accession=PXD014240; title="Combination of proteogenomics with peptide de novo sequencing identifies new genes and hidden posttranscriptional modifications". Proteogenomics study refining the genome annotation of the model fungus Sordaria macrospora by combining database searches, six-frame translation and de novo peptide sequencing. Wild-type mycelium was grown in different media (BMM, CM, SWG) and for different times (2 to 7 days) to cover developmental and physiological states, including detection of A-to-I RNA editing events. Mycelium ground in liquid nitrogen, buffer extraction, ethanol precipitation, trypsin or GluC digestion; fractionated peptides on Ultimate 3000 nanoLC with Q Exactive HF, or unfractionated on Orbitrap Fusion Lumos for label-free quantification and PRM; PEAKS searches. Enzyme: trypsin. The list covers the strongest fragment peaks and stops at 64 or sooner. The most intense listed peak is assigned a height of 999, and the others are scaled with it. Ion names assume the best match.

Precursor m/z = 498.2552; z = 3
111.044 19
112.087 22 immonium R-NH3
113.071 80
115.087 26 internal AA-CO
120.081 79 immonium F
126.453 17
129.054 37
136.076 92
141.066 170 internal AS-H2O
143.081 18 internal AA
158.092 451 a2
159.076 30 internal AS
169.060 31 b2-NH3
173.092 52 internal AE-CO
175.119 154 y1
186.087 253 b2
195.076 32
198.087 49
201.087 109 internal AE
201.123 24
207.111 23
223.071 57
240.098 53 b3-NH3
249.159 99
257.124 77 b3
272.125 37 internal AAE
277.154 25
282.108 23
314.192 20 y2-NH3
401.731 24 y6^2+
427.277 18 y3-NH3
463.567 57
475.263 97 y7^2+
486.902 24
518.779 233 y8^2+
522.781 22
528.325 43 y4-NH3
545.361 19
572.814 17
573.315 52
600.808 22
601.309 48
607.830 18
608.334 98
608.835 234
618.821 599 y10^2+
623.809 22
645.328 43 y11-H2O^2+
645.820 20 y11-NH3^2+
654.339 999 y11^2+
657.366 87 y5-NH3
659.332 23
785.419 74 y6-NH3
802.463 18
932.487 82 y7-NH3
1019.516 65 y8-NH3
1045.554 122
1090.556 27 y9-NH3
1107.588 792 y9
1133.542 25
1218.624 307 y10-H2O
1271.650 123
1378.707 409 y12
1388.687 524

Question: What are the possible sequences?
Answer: NAAEASFQETIRR
Estimated confidence: 99%

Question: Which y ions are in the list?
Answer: y1, y6, y7, y8, y9, y10, y11 and y12.

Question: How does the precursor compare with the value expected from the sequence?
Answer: theoretical_mz=498.2549; error=+0.5 ppm.

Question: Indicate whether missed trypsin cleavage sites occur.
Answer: Missed cleavage count: 1; located after R12.